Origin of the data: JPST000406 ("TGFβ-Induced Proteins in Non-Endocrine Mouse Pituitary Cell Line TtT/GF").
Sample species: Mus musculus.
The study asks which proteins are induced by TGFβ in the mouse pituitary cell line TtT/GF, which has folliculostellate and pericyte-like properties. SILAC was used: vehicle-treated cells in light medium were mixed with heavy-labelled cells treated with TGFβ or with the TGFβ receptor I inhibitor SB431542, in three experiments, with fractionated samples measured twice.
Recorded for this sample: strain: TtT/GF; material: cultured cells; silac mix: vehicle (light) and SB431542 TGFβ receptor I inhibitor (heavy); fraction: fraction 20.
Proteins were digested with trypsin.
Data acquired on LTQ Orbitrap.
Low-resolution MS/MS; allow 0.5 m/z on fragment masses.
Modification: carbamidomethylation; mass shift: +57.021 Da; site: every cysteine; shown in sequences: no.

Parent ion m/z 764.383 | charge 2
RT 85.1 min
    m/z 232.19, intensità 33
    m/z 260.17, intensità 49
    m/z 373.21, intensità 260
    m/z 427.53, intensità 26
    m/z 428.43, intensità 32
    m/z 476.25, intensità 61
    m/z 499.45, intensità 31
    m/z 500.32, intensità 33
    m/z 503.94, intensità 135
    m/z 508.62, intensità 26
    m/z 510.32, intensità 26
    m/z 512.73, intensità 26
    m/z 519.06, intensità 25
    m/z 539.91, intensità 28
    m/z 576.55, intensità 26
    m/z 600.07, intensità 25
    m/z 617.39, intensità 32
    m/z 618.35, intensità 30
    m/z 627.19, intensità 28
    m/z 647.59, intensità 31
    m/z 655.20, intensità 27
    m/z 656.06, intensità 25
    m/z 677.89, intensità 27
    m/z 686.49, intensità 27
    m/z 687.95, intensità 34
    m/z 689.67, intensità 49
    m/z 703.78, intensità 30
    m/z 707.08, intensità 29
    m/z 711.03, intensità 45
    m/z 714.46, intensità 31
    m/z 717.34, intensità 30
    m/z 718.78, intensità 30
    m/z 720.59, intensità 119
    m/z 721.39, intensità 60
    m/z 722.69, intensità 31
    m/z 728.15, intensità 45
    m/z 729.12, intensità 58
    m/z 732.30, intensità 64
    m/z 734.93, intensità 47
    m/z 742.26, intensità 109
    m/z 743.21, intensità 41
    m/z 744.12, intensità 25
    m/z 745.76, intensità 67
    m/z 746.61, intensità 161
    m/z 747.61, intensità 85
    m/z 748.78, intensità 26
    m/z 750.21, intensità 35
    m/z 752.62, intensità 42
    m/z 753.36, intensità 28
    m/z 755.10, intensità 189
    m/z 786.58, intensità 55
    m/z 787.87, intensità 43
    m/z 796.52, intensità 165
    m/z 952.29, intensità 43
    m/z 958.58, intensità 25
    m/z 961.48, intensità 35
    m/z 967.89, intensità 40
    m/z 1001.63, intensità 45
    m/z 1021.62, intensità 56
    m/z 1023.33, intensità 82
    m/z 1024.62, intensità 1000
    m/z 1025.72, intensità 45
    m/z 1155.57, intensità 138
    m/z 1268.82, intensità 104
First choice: CVLMPMPSLGFNR[Label:13C(6)], probability 0.75
Measured neutral mass: 1526.751 Da
Peaks accounted for: 1024.62 = y9+, 373.21 = b3+, 755.10 = prec-H2O++, 796.52 = y7+, 1155.57 = y10+, 503.94 = y9-H2O++, 1268.82 = y11+, 732.30 = b6+, 476.25 = a4+, 260.17 = b2+, 1025.72 = y9+ isotope, 232.19 = a2+, 499.45 = y4+